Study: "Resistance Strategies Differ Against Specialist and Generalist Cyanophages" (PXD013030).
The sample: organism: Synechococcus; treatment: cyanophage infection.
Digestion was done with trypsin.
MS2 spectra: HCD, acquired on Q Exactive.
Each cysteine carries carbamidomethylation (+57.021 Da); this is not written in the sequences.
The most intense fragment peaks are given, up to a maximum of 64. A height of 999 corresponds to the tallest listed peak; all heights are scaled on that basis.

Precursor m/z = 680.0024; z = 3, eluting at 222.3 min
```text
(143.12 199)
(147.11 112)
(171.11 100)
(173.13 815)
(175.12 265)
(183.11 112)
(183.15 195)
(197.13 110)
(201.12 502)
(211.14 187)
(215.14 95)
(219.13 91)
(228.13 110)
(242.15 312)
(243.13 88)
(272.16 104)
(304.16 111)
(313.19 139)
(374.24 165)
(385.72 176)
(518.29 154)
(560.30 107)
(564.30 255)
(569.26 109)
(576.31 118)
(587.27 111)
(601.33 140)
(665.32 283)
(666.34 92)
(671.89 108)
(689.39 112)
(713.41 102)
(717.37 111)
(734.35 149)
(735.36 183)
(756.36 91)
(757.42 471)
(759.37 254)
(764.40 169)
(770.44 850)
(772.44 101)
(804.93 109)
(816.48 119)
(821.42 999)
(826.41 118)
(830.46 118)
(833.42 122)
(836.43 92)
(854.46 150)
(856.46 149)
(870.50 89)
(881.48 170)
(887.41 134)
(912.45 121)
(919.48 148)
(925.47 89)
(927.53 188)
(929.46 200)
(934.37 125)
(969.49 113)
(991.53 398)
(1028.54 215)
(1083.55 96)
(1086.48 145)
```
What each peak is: y1 +R (175.12) | y2 +E (304.16) | y4 +TL (518.29) | y6 +VM(ox) (764.40) | y7 +G (821.42) | y9 +GI (991.53) | y15++ (826.41) | b2 +TV (201.12) | b3 +A (272.16) | b6 +DEA (587.27) | y5-CH4SO (601.33) | y7-CH4SO (757.42) | y9-CH4SO (927.53) | b2-H2O (183.11) | b6-H2O (569.26) | b11-H2O (1086.48) | a2 (173.13) | GIG internal (228.13)
Peptide matches:
- TVADEAMTDLGIGVM(ox)TLER, confident
PTMs: oxidation on M15
Chemical formula: C84H144N22O32S2
Calculated monoisotopic mass: 2036.9758 Da
Precursor mass error: +4.7 ppm
Share of listed intensity explained: 41%
Bond coverage: 10 of 18
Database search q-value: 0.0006
Order not fixed by the main ion series: T1-V2, E5-A6, M7-L10, G11-I12, V14-M15, T16-L17